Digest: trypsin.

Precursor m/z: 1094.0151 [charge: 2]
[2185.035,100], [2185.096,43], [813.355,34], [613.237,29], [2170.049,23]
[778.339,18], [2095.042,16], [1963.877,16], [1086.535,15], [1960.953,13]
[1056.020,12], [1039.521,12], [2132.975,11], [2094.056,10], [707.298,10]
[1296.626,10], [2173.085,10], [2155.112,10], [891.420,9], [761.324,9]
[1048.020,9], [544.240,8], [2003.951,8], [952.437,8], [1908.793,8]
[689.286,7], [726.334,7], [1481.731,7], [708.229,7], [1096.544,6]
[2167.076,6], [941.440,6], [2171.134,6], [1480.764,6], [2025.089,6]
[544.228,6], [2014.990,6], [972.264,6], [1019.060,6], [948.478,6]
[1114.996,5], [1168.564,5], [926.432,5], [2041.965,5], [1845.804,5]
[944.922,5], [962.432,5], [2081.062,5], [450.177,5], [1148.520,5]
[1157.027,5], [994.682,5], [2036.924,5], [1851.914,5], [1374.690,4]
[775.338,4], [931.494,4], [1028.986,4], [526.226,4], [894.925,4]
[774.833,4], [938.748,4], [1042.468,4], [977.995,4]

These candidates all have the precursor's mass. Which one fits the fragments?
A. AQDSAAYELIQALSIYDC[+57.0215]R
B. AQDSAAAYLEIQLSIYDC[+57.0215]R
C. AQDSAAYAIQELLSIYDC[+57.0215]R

Option C. Count the b and y ions that match: 9 for A, 10 for B and 15 for C.

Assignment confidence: very high
Labelled peaks: y6 (813.355); y4 (613.237); b8 (778.339); y8 (1039.521); b7 (707.298); y10 (1296.626); b9 (891.420); b6 (544.240); b7-H2O (689.286); y5 (726.334); y12 (1480.764); y9 (1168.564); y7 (926.432); y3 (450.177); b11 (1148.520); b13 (1374.690); b6-H2O (526.226)